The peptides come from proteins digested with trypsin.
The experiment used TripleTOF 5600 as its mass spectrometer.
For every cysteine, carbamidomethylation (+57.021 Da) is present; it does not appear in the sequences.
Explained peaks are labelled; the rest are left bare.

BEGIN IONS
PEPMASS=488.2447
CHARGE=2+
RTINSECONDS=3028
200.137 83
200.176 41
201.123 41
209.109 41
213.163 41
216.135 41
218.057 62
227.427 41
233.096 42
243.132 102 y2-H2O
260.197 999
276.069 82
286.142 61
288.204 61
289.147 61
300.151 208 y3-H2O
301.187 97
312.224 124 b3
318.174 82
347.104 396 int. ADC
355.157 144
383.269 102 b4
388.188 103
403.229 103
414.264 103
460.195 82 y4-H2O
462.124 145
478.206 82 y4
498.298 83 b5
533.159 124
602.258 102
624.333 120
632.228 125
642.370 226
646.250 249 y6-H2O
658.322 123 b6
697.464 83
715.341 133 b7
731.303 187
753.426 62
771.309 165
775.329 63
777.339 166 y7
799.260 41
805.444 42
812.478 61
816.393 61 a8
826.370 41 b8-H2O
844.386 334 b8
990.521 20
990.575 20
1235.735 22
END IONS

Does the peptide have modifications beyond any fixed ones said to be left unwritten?
No modifications to list.

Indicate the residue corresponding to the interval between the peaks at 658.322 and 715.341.
The interval measures 57.019 and matches glycine (G), residue mass 57.021.

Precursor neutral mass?
974.475 Da, which is the difference m/z − 1.00728 multiplied by 2.

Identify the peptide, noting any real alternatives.
- VVIADCGEL (prob. 0.99)